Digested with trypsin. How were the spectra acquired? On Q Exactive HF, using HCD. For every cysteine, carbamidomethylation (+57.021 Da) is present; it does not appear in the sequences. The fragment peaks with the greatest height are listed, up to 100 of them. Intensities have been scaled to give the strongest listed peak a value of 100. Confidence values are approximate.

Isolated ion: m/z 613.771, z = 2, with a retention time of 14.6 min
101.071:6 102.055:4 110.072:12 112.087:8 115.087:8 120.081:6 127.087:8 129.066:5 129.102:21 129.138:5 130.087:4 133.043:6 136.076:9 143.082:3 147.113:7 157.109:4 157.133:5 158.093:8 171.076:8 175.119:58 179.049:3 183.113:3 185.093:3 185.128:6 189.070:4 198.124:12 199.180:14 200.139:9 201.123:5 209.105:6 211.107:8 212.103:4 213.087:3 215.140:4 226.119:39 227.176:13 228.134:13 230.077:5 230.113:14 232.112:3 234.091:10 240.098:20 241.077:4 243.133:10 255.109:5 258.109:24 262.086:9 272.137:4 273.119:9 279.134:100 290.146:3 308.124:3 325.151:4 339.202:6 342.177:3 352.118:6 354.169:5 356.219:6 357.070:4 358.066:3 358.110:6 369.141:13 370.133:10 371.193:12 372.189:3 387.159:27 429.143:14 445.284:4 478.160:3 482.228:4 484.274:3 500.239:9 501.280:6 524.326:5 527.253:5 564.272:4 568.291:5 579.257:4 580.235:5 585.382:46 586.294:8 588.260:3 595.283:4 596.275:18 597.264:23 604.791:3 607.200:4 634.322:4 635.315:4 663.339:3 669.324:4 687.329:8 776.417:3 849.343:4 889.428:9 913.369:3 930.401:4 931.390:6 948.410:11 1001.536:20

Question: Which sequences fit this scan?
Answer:
1) CTTDENKVPY - 95%

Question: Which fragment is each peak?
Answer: y_2 279.134; b_8 948.410; a_2 234.091; b_2 262.086; imm(Y) 136.076; a_1 133.043; b_8-NH3 931.390; b_7 849.343; b_8-H2O 930.401; imm(E) 102.055; b_5 607.200; b_4 478.160

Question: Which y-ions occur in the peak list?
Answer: y2.

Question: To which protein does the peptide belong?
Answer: H/ACA ribonucleoprotein complex subunit 1 (GAR1, Q9NY12), residues 88 to 97.

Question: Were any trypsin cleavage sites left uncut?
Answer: 1 altogether: after K7.

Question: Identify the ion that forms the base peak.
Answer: You are looking at y_2 at m/z 279.134, which corresponds to the last 2 residues (PY), charge 1+.